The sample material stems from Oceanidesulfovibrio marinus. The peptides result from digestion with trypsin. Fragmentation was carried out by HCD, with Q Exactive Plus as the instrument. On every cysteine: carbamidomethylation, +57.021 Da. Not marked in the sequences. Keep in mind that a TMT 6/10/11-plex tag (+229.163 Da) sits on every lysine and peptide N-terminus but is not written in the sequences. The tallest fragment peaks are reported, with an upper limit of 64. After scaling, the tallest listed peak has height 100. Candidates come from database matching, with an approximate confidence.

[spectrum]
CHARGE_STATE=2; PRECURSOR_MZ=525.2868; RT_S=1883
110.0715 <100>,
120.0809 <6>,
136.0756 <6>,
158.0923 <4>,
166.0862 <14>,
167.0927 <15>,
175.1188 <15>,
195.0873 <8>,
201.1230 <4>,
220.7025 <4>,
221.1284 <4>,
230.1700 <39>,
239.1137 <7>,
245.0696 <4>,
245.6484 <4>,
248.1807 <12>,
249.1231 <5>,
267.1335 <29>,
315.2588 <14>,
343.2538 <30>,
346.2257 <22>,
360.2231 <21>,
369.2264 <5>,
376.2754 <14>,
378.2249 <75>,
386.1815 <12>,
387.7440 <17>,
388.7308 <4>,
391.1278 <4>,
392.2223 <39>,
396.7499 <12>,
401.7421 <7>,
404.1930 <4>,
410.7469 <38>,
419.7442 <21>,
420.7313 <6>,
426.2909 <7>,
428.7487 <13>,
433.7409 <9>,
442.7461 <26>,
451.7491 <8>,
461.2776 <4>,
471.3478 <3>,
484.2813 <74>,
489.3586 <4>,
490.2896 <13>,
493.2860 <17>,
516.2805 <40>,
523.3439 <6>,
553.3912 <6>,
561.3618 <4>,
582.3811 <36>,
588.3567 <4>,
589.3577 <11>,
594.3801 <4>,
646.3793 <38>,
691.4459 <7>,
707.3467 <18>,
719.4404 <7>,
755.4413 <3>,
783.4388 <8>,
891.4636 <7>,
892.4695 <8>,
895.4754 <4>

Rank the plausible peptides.
LM(ox)VGHTF - 0.99

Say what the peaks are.
- 110.0715: imm H
- 120.0809: imm F
- 166.0862: y_1
- 230.1700: whole tag
- 249.1231: y_2-H2O
- 267.1335: y_2
- 315.2588: a_1
- 343.2538: b_1
- 386.1815: y_3-H2O
- 392.2223: b_5^2+
- 404.1930: y_3
- 426.2909: b_2-CH4SO
- 433.7409: b_6-H2O^2+
- 442.7461: b_6^2+
- 490.2896: b_2
- 493.2860: precursor-CH4SO^2+
- 516.2805: precursor-H2O^2+
- 561.3618: a_3
- 582.3811: b_4-CH4SO
- 589.3577: b_3
- 646.3793: b_4
- 719.4404: b_5-CH4SO
- 755.4413: a_5
- 783.4388: b_5

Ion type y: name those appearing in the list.
y1, y2 and y3.

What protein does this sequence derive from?
Gfo/Idh/MocA family oxidoreductase (E8L03_01795, A0ABX6NBW3), residues 117 to 123 (shared; other genes: 1).

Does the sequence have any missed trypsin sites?
Missed sites: 0.